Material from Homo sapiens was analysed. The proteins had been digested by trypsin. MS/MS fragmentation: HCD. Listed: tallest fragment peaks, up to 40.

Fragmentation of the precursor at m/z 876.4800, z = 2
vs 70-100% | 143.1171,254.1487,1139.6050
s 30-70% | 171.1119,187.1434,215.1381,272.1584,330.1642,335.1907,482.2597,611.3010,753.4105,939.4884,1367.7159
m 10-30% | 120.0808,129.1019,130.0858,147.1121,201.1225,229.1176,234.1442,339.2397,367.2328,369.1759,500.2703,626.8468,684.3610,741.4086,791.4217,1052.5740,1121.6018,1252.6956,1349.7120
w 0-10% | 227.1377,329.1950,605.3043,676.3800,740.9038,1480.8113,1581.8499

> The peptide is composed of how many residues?
It contains 15 residues.

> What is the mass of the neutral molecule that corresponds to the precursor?
Taking the proton mass 1.00728 off the m/z and then multiplying by 2 gives 1750.945 Da.

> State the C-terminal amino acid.
It is lysine (K).

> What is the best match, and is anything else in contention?
GITIDISLWKFETTK [almost certain, 99%]

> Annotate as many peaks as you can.
y9+ at 1139.6050 | a2+ at 143.1171 | b3-H2O+ at 254.1487 | b3+ at 272.1584 | int(TID) at 330.1642 | int(IT-CO) at 187.1434 | y11+ at 1367.7159 | y7+ at 939.4884 | b2+ at 171.1119 | y6+ at 753.4105 | int(IT) at 215.1381 | b5-H2O+ at 482.2597 | y10++ at 626.8468 | y10+ at 1252.6956 | y11++ at 684.3610 | b5+ at 500.2703 | y1-H2O+ at 129.1019 | b4-H2O+ at 367.2328 | y1+ at 147.1121 | y8+ at 1052.5740 | imm. F at 120.0808 | y13++ at 791.4217 | y11-H2O+ at 1349.7120 | int(ID) at 229.1176 | y9-H2O+ at 1121.6018 | y1-NH3+ at 130.0858 | y12++ iso1 at 741.4086 | int(IS) at 201.1225 | y12++ at 740.9038 | y12+ at 1480.8113 | y13+ at 1581.8499

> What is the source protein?
Elongation factor 1-alpha 2 (EEF1A2, Q05639), residues 70 to 84.